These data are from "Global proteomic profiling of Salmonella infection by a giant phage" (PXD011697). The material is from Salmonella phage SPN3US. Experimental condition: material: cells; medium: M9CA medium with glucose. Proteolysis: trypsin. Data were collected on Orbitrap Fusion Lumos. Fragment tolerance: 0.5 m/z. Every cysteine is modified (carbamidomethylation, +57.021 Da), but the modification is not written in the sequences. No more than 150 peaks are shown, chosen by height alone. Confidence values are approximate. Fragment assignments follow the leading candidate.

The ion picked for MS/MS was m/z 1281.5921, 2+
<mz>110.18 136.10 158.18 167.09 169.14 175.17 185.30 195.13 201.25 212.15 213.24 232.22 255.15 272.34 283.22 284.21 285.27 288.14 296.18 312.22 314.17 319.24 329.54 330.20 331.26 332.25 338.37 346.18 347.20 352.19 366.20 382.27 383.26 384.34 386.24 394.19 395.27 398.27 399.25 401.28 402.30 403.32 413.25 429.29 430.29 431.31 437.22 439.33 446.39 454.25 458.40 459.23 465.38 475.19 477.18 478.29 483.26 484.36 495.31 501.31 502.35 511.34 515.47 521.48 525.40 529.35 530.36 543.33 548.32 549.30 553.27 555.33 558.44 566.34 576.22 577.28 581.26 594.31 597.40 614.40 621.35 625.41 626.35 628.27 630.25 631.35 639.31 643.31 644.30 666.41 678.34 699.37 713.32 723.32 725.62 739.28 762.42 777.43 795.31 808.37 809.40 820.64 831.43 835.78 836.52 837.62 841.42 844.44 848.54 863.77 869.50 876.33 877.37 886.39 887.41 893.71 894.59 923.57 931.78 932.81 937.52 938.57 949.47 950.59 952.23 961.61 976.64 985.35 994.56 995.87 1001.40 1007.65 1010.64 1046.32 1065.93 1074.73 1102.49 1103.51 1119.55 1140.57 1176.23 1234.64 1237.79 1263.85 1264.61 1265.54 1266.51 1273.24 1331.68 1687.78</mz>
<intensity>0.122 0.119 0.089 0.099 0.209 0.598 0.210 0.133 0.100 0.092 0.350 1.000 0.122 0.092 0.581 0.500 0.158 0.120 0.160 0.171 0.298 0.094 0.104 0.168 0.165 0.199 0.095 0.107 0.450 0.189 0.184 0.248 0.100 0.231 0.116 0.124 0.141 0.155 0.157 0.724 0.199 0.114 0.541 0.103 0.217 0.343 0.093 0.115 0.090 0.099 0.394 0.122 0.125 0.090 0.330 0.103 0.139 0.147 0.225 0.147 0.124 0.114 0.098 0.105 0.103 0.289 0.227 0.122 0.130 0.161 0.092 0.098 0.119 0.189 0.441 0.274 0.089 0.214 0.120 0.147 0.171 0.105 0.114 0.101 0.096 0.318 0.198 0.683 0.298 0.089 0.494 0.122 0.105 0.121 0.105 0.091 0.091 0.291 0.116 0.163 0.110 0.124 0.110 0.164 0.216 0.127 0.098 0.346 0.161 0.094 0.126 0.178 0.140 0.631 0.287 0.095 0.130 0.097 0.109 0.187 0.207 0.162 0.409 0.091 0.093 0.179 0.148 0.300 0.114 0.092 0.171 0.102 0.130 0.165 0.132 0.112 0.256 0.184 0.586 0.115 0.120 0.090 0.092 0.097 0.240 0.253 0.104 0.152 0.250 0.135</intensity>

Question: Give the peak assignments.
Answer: y1 +R = 175.17; y3 +PE = 401.28; y5 +NQ = 643.31; y7 +QD = 886.39; y8 +D = 1001.40; y9 +T = 1102.49; y10 +Y = 1265.54; y19++ = 1074.73; b2 +LV = 213.24; b8 = 699.37; b9 +H = 836.52; b10 +T = 937.52; y1-NH3 = 158.18; y5-NH3 = 626.35; b2-H2O = 195.13; b5-H2O = 454.25; a2 = 185.30; a6 = 501.31; a7 = 614.40; b6-H2O or y4-H2O = 511.34; y4 or b6 = 529.35; Imm-H = 110.18; Imm-Y = 136.10; y3 isotope = 402.30; y5 isotope = 644.30; b9 isotope = 837.62; y7 isotope = 887.41; y9 isotope = 1103.51; y10 isotope = 1266.51

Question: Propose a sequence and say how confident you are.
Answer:
* LVAMGGIGHTSCLYTDQDNQPER: firm